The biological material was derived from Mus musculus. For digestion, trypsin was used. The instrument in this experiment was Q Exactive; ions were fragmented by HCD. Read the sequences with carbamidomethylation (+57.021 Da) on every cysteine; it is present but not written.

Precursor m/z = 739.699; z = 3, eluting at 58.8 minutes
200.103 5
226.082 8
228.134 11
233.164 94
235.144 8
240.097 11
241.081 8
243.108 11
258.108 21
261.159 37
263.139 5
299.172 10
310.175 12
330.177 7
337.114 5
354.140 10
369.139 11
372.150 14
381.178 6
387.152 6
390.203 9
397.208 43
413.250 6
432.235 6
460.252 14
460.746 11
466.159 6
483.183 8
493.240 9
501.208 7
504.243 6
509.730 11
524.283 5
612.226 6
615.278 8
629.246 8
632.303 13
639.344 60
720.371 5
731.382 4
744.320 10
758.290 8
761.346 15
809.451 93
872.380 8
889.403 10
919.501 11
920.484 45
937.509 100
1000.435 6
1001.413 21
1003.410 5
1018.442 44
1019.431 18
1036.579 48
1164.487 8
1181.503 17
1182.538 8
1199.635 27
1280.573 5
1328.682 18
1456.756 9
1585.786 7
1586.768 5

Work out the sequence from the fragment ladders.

The precursor is at m/z 739.699, its charge is 3+, and its neutral mass is 2216.075 Da.

y ladder from the C-terminus, baseline water + proton = 19.018:
y2 310.175: +291.157 = possibly K + Y
y3 397.208: +87.033 = S
y(n) 639.344: +242.136 = possibly E + L/I, or K + N
y(n) 809.451: +170.107 = possibly A + V, or G + L/I
y(n) 937.509: +128.058 = Q
y(n) 1036.579: +99.070 = V
y(n) 1199.635: +163.056 = Y
y(n) 1328.682: +129.047 = E
y(n) 1585.786: +257.104 = possibly A + W, or E + Q
Subtract the last y ion from the whole peptide (MH+): 631.30 = a gap, not read here

Start at 1.007 (a proton) and follow the b series from the N-terminus:
b2 261.159: +260.152 = possibly F + L/I
b3 390.203: +129.044 = E
b4 504.243: +114.040 = N
b5 632.303: +128.060 = Q
b6 761.346: +129.043 = E
b7 889.403: +128.057 = Q
b8 1018.442: +129.039 = E
b9 1181.503: +163.061 = Y
b10 1280.573: +99.070 = V

Combined: [260.152 Da]ENQEQEYVQ[170.107 Da][242.136 Da]S[291.157 Da]. These steps give only the mass of each gap.

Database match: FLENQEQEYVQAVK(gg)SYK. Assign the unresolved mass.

The gap of 260.152 is FL, calculated 260.152.
The gap of 170.107 is AV, calculated 170.106.
The gap of 242.136 is K(gg), calculated 242.138.
The gap of 291.157 is YK, calculated 291.158.
The peptide's calculated mass is 2216.075 Da.

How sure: 0.99
Peak identities: 310.175 y2 +YK, 397.208 y3 +S, 639.344 y4 +K(gg), 809.451 y6 +AV, 937.509 y7 +Q, 1036.579 y8 +V, 1199.635 y9 +Y, 1328.682 y10 +E, 1585.786 y12 +EQ, 261.159 b2 +FL, 390.203 b3 +E, 504.243 b4 +N, 632.303 b5 +Q, 761.346 b6 +E, 889.403 b7 +Q, 1018.442 b8 +E, 1181.503 b9 +Y, 1280.573 b10 +V, 919.501 y7-H2O, 920.484 y7-NH3, 460.252 y7-H2O^2, 460.746 y7-NH3^2, 615.278 b5-NH3, 744.320 b6-NH3, 872.380 b7-NH3, 1000.435 b8-H2O, 1001.413 b8-NH3, 1164.487 b9-NH3, 233.164 a2, 200.103 internal-QA, 228.134 internal-VQ, 235.144 internal-YV-CO, 240.097 internal-QE-H2O, 243.108 internal-NQ, 258.108 internal-QE, 263.139 internal-YV, 299.172 internal-VQA, 330.177 internal-K(gg)S, 354.140 internal-ENQ-H2O, 369.139 internal-EQE-H2O, 372.150 internal-ENQ, 387.152 internal-EQE, 413.250 internal-AVK(gg), 493.240 internal-K(gg)SY